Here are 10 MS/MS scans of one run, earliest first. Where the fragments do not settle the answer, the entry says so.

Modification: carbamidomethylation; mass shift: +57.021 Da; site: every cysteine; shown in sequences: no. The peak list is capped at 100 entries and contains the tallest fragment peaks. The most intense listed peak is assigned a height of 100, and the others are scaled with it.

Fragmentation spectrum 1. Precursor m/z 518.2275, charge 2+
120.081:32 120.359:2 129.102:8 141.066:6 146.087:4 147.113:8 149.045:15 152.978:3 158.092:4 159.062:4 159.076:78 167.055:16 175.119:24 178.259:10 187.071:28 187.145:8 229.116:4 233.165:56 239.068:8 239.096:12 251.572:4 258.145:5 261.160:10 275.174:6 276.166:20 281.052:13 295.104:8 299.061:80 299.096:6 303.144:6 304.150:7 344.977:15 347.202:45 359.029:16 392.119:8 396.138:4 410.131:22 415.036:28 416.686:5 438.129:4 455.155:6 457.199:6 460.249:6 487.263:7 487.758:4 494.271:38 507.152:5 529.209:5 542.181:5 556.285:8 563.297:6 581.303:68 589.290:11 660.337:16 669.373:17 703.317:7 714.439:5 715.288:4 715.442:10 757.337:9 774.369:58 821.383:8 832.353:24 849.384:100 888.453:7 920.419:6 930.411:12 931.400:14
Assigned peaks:
* 175.119 = y1
* 276.166 = y2
* 347.202 = y3
* 494.271 = y4
* 581.303 = y5
* 849.384 = y8
* 920.419 = y9
* 187.071 = b2
* 455.155 = b5
* 542.181 = b6
* 158.092 = y1-NH3
* 563.297 = y5-H2O
* 832.353 = y8-NH3
* 416.686 = y8-NH3++
* 438.129 = b5-NH3
* 159.076 = a2
* 120.081 = imm. F
Best candidate: DAN[Ammonia-loss]GNSFATR (40%); or DANGN[Ammonia-loss]SFATR (35%)
The fragments leave the site open.

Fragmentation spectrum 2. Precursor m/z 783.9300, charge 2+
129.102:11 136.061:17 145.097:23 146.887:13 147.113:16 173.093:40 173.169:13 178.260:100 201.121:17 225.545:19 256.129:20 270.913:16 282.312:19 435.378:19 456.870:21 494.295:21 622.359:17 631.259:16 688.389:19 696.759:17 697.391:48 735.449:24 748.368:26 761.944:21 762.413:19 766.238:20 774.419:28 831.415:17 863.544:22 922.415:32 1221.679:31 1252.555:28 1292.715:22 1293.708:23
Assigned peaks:
* 147.113 = y1
* 494.295 = y4
* 622.359 = y5
* 735.449 = y6
* 863.544 = y7
* 1221.679 = y10
* 1292.715 = y11
* 697.391 = y12++
* 173.093 = b2
* 831.415 = b8
* 129.102 = y1-H2O
* 688.389 = y12-H2O++
* 256.129 = b3-H2O
* 145.097 = a2
* 774.419 = precursor-H2O++
* 1293.708 = y11 isotope
Best candidate: TATADDKKLQFSLK isolated at M+1 (99%)
Mods: none; Calculated mass: 1564.8461 Da; Backbone bonds with an ion: 8 of 13; Protein: Transcription factor BTF3 (Btf3, Q64152); Position in protein: 78-91

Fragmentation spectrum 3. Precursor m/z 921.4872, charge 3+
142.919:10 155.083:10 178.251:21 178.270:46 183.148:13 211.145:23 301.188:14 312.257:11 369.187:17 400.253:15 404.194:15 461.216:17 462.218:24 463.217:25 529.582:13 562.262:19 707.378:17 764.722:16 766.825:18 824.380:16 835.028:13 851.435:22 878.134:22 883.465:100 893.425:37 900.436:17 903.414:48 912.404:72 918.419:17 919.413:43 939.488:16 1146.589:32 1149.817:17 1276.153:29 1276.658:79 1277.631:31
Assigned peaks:
* 301.188 = y3
* 400.253 = y4
* 707.378 = y13++
* 939.488 = y17++
* 1276.153 = y22++
* 211.145 = b2
* 183.148 = a2
* 1276.658 = y22++ isotope
Best candidate: IPPYHYIHVLDQNSNVSRVEVGPK isolated at M+1 (60%)

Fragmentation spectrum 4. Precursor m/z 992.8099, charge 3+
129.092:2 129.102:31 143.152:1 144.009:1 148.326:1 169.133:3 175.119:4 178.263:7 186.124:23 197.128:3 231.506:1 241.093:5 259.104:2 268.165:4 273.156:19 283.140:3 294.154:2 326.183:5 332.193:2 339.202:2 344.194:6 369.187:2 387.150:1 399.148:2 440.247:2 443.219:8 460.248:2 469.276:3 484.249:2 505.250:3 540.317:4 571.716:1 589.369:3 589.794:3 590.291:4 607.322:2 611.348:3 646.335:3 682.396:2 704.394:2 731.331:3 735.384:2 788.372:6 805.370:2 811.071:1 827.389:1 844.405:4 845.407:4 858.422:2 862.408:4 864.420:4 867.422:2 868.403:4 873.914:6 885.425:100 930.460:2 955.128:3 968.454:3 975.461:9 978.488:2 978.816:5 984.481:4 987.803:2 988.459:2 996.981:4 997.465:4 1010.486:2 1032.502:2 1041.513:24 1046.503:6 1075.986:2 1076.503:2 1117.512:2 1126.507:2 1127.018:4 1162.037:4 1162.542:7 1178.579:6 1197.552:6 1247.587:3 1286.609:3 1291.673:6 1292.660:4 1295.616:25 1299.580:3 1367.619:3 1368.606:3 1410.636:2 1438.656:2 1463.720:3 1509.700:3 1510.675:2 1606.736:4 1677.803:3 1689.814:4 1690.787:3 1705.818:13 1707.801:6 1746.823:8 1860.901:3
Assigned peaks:
* 175.119 = y1
* 505.250 = y4
* 788.372 = y7
* 885.425 = y8
* 443.219 = y8++
* 984.481 = y9
* 1041.513 = y10
* 1178.579 = y11
* 589.794 = y11++
* 1291.673 = y12
* 646.335 = y12++
* 1463.720 = y14
* 1689.814 = y16
* 845.407 = y16++
* 1746.823 = y17
* 873.914 = y17++
* 930.460 = y18++
* 1010.486 = y19++
* 1075.986 = y20++
* 1126.507 = y21++
* 1162.037 = y22++
* 1197.552 = y23++
* 1295.616 = y25++
* 259.104 = b3
* 484.249 = b5
* 1117.512 = b11
* 968.454 = b19++
* 996.981 = b20++
* 1046.503 = b21++
* 867.422 = y8-H2O
* 868.403 = y8-NH3
* 1286.609 = y25-H2O++
* 241.093 = b3-H2O
* 369.187 = b4-H2O
* 988.459 = b20-NH3++
* 169.133 = int PV-CO
* 186.124 = int GK
* 197.128 = int PV
* 268.165 = int PVA
* 273.156 = int SGK
* 294.154 = int HGV
* 339.202 = int PVAA
* 399.148 = int PEGD
* 590.291 = y11++ isotope
* 1127.018 = y21++ isotope
* 1162.542 = y22++ isotope
Best candidate: [Carbamyl]-ASGKPVAATMCIGPEGDLHGVPPGECAVR (80%)

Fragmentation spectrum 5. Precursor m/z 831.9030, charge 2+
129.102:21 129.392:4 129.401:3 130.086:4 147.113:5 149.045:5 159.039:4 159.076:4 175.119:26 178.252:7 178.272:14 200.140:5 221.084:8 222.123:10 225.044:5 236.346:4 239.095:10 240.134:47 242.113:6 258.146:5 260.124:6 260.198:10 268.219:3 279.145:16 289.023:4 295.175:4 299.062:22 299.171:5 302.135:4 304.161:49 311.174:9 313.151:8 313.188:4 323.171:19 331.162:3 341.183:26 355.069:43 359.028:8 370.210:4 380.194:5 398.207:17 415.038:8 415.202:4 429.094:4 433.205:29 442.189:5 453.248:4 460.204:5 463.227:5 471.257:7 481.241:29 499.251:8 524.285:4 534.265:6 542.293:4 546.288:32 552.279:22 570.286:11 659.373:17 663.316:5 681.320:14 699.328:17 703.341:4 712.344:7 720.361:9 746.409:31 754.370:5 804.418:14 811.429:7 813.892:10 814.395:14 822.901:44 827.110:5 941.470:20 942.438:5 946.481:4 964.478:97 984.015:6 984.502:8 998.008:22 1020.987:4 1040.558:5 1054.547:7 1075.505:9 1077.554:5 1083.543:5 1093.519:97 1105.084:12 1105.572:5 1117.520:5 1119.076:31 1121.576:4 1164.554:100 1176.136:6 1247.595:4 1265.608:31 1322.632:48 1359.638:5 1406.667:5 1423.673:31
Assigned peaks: none
Best candidate: not identified

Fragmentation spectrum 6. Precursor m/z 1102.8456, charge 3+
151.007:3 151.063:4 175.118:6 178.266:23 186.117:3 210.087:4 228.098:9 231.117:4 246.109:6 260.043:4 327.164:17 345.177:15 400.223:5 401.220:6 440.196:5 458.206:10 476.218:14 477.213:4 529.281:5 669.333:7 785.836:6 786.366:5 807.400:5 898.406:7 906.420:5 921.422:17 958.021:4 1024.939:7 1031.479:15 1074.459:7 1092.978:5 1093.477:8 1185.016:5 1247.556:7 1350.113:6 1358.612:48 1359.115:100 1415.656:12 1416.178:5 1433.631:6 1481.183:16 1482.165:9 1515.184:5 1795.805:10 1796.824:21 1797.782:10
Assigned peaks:
* 175.118 = y1
* 1031.479 = y8
* 1247.556 = y10
* 1433.631 = y11
* 1795.805 = y14
* 898.406 = y14++
* 1092.978 = y17++
* 1358.612 = y22++
* 246.109 = b3
* 345.177 = b4
* 476.218 = b5
* 228.098 = b3-H2O
* 327.164 = b4-H2O
* 458.206 = b5-H2O
* 669.333 = int PSYALH
* 1093.477 = y17++ isotope
* 1359.115 = y22++ isotope
Best candidate: GSTVMIPSYALHHDPQHWSEPEEFQPER isolated at M+2 (98%)
Mods: none; Calculated mass: 3303.5044 Da; Backbone bonds with an ion: 10 of 27; Protein: Cytochrome P450 3A11 (Cyp3a11, Q64459); Position in protein: 392-419

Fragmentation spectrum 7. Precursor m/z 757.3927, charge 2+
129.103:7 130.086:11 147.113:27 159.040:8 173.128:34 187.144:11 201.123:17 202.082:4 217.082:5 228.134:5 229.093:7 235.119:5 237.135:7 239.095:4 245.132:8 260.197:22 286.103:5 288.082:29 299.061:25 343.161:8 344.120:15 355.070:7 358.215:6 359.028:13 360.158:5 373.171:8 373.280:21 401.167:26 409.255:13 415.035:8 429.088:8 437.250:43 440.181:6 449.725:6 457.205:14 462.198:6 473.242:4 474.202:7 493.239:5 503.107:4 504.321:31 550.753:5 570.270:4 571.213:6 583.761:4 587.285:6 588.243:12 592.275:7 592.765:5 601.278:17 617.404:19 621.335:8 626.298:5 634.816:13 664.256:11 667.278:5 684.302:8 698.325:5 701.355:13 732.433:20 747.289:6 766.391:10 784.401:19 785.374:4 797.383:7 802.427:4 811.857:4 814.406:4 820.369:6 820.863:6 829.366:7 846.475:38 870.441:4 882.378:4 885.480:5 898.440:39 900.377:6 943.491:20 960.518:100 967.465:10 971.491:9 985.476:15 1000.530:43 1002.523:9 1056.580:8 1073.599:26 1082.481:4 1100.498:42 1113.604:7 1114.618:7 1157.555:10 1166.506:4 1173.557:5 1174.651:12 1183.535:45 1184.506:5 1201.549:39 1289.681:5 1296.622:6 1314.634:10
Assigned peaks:
* 147.113 = y1
* 802.427 = y7
* 1000.530 = y9
* 1113.604 = y10
* 159.040 = b1
* 288.082 = b2
* 401.167 = b3
* 129.103 = y1-H2O
* 130.086 = y1-NH3
* 373.171 = a3
Best candidate: [Carbamyl]-DEILPTTPISEQK (35%)

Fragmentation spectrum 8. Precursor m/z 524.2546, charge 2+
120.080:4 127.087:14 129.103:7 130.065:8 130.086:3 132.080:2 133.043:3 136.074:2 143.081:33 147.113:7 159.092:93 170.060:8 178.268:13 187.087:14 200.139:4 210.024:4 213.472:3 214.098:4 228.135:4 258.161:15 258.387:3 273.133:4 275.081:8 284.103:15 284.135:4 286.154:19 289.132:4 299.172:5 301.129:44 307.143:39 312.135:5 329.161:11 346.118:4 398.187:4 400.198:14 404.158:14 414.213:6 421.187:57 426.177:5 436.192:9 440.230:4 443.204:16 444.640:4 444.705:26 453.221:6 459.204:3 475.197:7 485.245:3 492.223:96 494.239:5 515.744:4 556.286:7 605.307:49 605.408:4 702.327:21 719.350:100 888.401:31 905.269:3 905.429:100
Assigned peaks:
* 147.113 = y1
* 307.143 = y2
* 421.187 = y3
* 492.223 = y4
* 605.307 = y5
* 719.350 = y6
* 905.429 = y7
* 453.221 = y7++
* 143.081 = b1
* 329.161 = b2
* 443.204 = b3
* 556.286 = b4
* 129.103 = y1-H2O
* 130.086 = y1-NH3
* 289.132 = y2-H2O
* 404.158 = y3-NH3
* 475.197 = y4-NH3
* 702.327 = y6-NH3
* 888.401 = y7-NH3
* 444.705 = y7-NH3++
* 426.177 = b3-NH3
* 515.744 = precursor-NH3++
* 200.139 = int NL-CO
* 228.135 = int NL
* 273.133 = int WN-CO
* 275.081 = int NC
* 299.172 = int NLA
* 301.129 = int WN
* 346.118 = int ANC
* 414.213 = int WNL
* 459.204 = int LANC
* 133.043 = imm. C(cam)
* 159.092 = imm. W
Best candidate: [Carbamyl]-VWNLANCK (85%)
Mods: carbamylation on the N-terminus; Calculated mass: 1046.4967 Da; Backbone bonds with an ion: 7 of 7; Protein: Small ribosomal subunit protein RACK1 (Rack1, P68040); Position in protein: 176-183

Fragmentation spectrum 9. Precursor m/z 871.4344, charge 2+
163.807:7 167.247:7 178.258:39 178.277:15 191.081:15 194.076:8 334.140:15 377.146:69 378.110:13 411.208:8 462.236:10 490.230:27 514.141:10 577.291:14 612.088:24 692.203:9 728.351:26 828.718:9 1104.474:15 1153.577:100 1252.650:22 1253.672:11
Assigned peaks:
* 728.351 = y6
* 1153.577 = y10
* 577.291 = y10++
* 1252.650 = y11
* 191.081 = b1
* 377.146 = b3
* 490.230 = b4
* 462.236 = a4
Best candidate: [Carbamyl]-FADIVPTNLPHMTSR (40%)

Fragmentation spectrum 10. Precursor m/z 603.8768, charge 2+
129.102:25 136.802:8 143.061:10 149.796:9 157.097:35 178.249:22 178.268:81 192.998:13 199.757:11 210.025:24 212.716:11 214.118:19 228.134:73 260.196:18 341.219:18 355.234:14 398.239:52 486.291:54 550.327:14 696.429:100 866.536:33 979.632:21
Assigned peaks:
* 260.196 = y2
* 486.291 = y4
* 696.429 = y6
* 866.536 = y8
* 157.097 = b1
* 228.134 = b2
* 341.219 = b3
* 398.239 = b4
* 129.102 = a1
* 355.234 = int ALGI
* 550.327 = int PLPEI
Best candidate: [Carbamyl]-IALGIPLPEIK (90%)
Mods: carbamylation on the N-terminus; Calculated mass: 1205.7384 Da; Backbone bonds with an ion: 7 of 10; Protein: Carbamoyl-phosphate synthase [ammonia], mitochondrial (Cps1, Q8C196); Position in protein: 741-751

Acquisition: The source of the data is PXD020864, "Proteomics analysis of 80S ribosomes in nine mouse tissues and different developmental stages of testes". The sample material stems from Mus musculus. Sample conditions: material: liver; time: adult; extract: 80S ribosome (monosome) proteins. The proteins underwent trypsin digestion. Instrument: Orbitrap Fusion Lumos, HCD.